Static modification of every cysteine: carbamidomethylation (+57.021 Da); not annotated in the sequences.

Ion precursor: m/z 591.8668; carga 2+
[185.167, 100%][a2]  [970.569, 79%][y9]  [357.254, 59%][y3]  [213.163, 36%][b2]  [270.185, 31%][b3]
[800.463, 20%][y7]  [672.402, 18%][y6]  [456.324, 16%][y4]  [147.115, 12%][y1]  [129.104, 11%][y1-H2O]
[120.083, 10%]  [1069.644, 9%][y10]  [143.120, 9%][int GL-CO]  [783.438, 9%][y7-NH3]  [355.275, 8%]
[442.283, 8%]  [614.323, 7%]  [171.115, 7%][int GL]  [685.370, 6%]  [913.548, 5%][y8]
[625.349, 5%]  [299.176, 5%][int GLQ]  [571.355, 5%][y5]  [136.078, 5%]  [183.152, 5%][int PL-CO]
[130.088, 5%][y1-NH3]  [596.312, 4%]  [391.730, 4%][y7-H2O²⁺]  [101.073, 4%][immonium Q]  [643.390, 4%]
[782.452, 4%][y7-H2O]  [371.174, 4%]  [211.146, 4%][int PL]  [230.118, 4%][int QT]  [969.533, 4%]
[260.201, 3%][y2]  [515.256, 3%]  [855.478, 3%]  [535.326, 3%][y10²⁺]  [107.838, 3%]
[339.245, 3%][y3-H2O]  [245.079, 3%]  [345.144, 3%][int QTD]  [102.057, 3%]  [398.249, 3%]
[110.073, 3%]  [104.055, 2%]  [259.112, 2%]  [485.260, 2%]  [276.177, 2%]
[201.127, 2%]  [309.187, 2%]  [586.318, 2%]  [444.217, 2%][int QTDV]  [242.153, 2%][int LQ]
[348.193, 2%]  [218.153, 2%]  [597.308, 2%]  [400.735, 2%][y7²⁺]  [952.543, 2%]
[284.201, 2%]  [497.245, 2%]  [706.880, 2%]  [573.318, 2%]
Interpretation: IVGLQTDVPLK, probability 99%
Elemental formula: C54H95N13O16; Monoisotopic mass: 1181.7020 Da; Precursor mass error: +14.4 ppm; Explained intensity: 80%; Backbone bonds with an ion: 10 of 10; Measured neutral mass: 1181.719 Da; Order not fixed by the main ion series: none

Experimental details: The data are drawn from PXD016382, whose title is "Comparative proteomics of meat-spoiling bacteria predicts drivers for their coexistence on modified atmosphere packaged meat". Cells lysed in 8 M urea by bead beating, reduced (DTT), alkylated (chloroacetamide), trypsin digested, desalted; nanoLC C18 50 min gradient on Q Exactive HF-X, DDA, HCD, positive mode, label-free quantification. Sample conditions: material: bacterial cells; medium: meat simulation medium; time: exponential growth phase. Protein digestion was performed with trypsin. Instrument: Q Exactive HF-X, HCD.